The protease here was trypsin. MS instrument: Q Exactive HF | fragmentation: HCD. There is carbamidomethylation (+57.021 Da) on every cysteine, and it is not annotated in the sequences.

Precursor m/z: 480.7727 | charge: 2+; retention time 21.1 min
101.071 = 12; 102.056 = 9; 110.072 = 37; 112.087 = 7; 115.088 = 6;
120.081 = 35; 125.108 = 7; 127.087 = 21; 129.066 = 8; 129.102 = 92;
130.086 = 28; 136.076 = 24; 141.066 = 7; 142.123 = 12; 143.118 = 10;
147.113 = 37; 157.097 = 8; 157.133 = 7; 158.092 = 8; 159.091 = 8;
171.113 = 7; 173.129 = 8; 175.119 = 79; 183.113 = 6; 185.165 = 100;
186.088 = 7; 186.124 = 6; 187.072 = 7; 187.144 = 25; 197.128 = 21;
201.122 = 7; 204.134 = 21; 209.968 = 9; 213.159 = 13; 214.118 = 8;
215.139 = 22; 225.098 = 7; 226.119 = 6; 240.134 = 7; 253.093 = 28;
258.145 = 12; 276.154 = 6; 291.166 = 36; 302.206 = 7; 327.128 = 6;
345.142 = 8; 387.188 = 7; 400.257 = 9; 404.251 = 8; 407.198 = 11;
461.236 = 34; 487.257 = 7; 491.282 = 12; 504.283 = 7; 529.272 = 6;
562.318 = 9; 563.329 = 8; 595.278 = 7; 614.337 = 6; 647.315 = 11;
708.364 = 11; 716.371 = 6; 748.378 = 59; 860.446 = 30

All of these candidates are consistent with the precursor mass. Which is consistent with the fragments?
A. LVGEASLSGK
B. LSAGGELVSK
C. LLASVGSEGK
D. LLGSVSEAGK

Option A.

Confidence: 0.99
Ion assignments:
- 185.17: a2
- 129.10: y1-H2O
- 748.38: y8
- 147.11: y1
- 291.17: y3
- 130.09: y1-NH3
- 204.13: y2
- 213.16: b2
- 258.15: int(LSG)
- 491.28: y5
- 562.32: y6
- 102.06: E immonium
- 404.25: y4
- 345.14: int(GEAS)
- 240.13: int(LSG-H2O)
- 186.12: y2-H2O